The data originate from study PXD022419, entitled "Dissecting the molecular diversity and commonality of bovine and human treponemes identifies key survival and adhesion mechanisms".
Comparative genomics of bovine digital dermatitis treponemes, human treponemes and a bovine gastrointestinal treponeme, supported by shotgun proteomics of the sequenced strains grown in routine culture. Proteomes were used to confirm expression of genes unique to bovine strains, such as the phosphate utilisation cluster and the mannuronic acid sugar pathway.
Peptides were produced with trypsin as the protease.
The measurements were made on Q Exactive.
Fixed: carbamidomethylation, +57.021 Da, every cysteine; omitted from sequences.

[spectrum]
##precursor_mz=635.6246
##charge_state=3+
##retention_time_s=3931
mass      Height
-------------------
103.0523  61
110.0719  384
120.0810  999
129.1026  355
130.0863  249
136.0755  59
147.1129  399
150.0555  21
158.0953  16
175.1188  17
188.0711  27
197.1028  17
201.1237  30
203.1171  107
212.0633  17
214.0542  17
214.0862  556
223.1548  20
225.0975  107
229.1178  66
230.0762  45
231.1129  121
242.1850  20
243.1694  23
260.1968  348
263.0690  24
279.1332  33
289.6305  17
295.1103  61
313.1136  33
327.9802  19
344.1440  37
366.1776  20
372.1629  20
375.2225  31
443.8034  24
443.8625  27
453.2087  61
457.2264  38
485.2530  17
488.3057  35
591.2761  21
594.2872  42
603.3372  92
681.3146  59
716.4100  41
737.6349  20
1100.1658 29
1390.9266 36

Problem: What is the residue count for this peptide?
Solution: The peptide is 15 residues long.

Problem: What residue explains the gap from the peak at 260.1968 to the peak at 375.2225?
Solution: The spacing comes out at 115.0257. That corresponds to aspartate (D), residue mass 115.0269.

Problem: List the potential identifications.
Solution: FM[+15.9949]M[+15.9949]DNFFSHIDIDLK (confidence 0.99)

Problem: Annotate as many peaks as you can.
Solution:
imm H: 110.0719
imm F: 120.0810
y1-H2O: 129.1026
y1-NH3: 130.0863
y1: 147.1129
int. SH-CO: 197.1028
int. ID-CO: 201.1237
int. SH: 225.0975
int. ID: 229.1178
int. DN: 230.0762
b2-CH4SO: 231.1129
y2-H2O: 242.1850
y2-NH3: 243.1694
y2: 260.1968
int. M[+15.9949]D: 263.0690
b2: 295.1103
int. DID: 344.1440
int. HID: 366.1776
int. FSH: 372.1629
y3: 375.2225
int. SHID: 453.2087
int. IDID: 457.2264
int. FSHI: 485.2530
y4: 488.3057
y5: 603.3372
y6: 716.4100

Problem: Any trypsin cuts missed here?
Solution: Missed cleavages: none.

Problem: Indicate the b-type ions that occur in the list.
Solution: b2.

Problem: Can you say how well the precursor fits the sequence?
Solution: theoretical_mz=635.6234; error=+1.8 ppm.

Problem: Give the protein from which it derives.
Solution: Glucosamine-6-phosphate deaminase (nagB, A0A0B7GPS1, Treponema phagedenis), residues 88 to 102.